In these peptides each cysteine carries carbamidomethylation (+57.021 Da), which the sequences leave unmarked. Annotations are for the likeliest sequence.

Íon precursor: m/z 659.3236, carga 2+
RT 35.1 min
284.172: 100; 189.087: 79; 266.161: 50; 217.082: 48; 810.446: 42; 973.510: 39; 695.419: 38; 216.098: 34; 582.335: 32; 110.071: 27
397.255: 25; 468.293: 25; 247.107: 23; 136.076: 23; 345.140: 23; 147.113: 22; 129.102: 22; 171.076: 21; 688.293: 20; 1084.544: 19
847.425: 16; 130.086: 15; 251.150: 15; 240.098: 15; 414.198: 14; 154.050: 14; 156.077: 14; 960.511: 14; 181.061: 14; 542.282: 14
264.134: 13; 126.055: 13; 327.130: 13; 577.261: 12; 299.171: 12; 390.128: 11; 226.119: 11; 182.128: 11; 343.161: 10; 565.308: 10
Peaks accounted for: 147.11 -> y1+; 284.17 -> y2+; 397.26 -> y3+; 468.29 -> y4+; 582.34 -> y5+; 695.42 -> y6+; 810.45 -> y7+; 973.51 -> y8+; 217.08 -> b2+; 345.14 -> b3+; 129.10 -> y1-H2O+; 130.09 -> y1-NH3+; 266.16 -> y2-H2O+; 565.31 -> y5-NH3+; 1084.54 -> y9-NH3+; 542.28 -> y9-H2O++; 327.13 -> b3-H2O+; 577.26 -> b10-H2O++; 189.09 -> a2+; 251.15 -> int LH; 299.17 -> int LNA; 343.16 -> int DLN; 414.20 -> int DLNA; 110.07 -> H immonium; 136.08 -> Y immonium
Sequences that fit: {"SQ[Deamidated]QYDLNALHK": "fairly confident"}
Matched intensity: 75%
Observed mass: 1316.633 Da
Order taken from the database: S1-Q2

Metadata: The sample is from Homo sapiens. Experimental condition: clinical group: histologically normal; time: adult; material: prostate; extract: basic reversed-phase peptide fractionation; method: basic reversed-phase fractionation, LTQ Orbitrap Elite; fraction: 03. For digestion, trypsin was used. Acquired with HCD fragmentation.